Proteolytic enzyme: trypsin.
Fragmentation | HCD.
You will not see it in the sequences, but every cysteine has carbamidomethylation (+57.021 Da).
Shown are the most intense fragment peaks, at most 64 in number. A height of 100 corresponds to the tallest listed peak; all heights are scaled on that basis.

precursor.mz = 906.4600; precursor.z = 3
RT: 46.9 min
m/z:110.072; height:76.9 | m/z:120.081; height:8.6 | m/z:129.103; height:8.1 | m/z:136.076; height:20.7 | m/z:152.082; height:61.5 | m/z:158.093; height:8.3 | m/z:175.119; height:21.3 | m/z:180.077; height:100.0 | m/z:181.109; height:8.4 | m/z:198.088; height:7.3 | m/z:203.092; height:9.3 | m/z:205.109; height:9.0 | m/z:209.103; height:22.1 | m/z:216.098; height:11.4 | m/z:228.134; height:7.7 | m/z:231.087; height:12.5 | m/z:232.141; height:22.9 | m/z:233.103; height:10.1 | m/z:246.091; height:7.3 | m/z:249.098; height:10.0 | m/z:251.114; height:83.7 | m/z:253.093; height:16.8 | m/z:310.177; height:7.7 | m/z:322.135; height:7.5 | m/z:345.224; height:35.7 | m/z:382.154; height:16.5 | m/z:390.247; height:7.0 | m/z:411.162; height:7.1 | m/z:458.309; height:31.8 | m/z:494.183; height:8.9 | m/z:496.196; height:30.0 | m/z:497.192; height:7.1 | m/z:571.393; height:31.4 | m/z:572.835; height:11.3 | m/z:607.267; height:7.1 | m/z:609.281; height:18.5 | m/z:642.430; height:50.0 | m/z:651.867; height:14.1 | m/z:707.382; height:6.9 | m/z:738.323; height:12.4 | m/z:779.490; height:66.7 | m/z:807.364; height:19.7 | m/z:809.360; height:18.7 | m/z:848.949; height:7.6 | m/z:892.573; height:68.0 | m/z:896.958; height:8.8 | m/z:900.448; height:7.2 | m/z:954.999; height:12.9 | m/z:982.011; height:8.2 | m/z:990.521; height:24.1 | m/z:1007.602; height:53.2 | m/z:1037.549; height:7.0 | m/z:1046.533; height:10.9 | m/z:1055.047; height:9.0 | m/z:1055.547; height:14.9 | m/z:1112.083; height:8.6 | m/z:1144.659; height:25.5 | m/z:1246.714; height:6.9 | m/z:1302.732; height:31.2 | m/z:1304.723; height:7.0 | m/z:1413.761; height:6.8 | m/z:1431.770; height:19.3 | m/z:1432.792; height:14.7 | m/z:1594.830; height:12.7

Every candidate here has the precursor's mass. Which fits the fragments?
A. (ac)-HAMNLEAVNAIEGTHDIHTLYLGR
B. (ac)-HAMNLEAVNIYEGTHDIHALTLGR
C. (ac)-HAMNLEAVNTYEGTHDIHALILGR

Option C. Counting the matched b and y ions gives 13 for A, 13 for B and 26 for C.

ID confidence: 0.90
Marked peaks: [(175.119, "y1"), (232.141, "y2"), (345.224, "y3"), (458.309, "y4"), (571.393, "y5"), (642.430, "y6"), (779.490, "y7"), (390.247, "y7++"), (892.573, "y8"), (1007.602, "y9"), (1144.659, "y10"), (572.835, "y10++"), (1302.732, "y12"), (651.867, "y12++"), (1431.770, "y13"), (1594.830, "y14"), (954.999, "y17++"), (990.521, "y18++"), (1055.047, "y19++"), (180.077, "b1"), (251.114, "b2"), (382.154, "b3"), (496.196, "b4"), (609.281, "b5"), (738.323, "b6"), (809.360, "b7"), (158.093, "y1-NH3"), (1413.761, "y13-H2O"), (707.382, "y13-H2O++"), (896.958, "y16-NH3++"), (982.011, "y18-NH3++"), (1046.533, "y19-NH3++"), (233.103, "b2-H2O"), (152.082, "a1"), (900.448, "parent-H2O+++"), (181.109, "internal HA-CO"), (198.088, "internal NT-H2O"), (209.103, "internal HA"), (216.098, "internal NT"), (228.134, "internal NL"), (246.091, "internal MN"), (253.093, "internal HD"), (411.162, "internal GTHD"), (110.072, "Imm-H"), (136.076, "Imm-Y"), (1055.547, "y19++ M+1")]